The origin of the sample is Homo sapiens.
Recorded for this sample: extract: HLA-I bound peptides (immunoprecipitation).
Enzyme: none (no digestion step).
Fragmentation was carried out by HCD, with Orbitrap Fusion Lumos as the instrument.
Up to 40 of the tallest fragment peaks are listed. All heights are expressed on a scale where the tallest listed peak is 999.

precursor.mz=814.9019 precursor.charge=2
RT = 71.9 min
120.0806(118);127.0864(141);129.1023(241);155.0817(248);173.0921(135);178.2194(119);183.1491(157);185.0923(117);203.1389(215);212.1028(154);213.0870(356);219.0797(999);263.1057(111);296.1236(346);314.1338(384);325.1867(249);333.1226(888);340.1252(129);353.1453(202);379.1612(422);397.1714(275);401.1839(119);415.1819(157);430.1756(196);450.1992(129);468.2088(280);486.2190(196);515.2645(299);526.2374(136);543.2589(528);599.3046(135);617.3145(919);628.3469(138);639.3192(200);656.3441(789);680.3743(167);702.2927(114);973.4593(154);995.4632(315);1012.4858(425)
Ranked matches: {"M(ox)ANPIIGNGGAPDTTAL": "90%"}
Elemental formula: C68H113N19O25S
Calculated monoisotopic mass: 1627.7876 Da
Error: +1.0 ppm
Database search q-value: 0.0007
Source protein: Carbamoyl-phosphate synthase [ammonia], mitochondrial (CPS1, P31327)
Residues: 96-112
Order not shown by the fragments: M1-A2, G7-A11, P12-T15, A16-L17
Annotated peaks:
b2+ 219.08
y6+ 617.31
b3+ 333.12
b6+ 656.34
b5+ 543.26
b11+ 1012.49
internal PDT 314.13
internal PD 213.09
internal PDT-H2O 296.12
b11-NH3+ 995.46
a5+ 515.26
internal NPI 325.19
b2-CH4SO+ 155.08
y2+ 203.14
b6-NH3+ 639.32
b4+ 430.18
internal PDTTA 486.22
internal PDTT 415.18
y11+ 973.46
internal NP 212.10
a6+ 628.35
b5-NH3+ 526.24
y6-H2O+ 599.30
internal TA 173.09
internal PD-CO 185.09